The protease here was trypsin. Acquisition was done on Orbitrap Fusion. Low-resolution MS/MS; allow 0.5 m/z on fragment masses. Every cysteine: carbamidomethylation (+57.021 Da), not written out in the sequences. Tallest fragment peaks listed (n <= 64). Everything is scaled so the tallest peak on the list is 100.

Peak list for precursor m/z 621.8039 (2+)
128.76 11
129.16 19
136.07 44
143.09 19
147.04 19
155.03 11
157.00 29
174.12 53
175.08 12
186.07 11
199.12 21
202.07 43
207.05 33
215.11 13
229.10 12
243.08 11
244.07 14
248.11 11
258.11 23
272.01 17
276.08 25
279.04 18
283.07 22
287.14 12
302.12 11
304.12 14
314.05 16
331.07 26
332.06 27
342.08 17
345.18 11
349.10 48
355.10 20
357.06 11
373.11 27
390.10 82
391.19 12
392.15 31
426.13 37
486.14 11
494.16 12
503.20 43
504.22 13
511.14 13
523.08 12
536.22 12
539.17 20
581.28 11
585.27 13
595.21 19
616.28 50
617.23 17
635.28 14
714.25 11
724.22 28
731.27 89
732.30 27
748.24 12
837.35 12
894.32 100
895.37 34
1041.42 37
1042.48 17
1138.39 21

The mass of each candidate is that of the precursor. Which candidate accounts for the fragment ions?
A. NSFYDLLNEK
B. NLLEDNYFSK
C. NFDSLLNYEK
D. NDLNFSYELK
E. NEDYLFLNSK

Option: A; peptide: NSFYDLLNEK. b and y ions matched: 10 for A, 2 for B, 3 for C, 1 for D and 4 for E.

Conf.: confident, 99%
Peak assignments:
m/z 147.04: y1
m/z 276.08: y2
m/z 390.10: y3
m/z 503.20: y4
m/z 616.28: y5
m/z 731.27: y6
m/z 894.32: y7
m/z 1041.42: y8
m/z 202.07: b2
m/z 349.10: b3
m/z 258.11: y2-H2O
m/z 373.11: y3-NH3
m/z 486.14: y4-NH3
m/z 714.25: y6-NH3
m/z 331.07: b3-H2O
m/z 332.06: b3-NH3
m/z 494.16: b4-H2O
m/z 174.12: a2
m/z 136.07: Y immonium
m/z 391.19: y3 M+1
m/z 504.22: y4 M+1
m/z 617.23: y5 M+1
m/z 732.30: y6 M+1
m/z 895.37: y7 M+1
m/z 1042.48: y8 M+1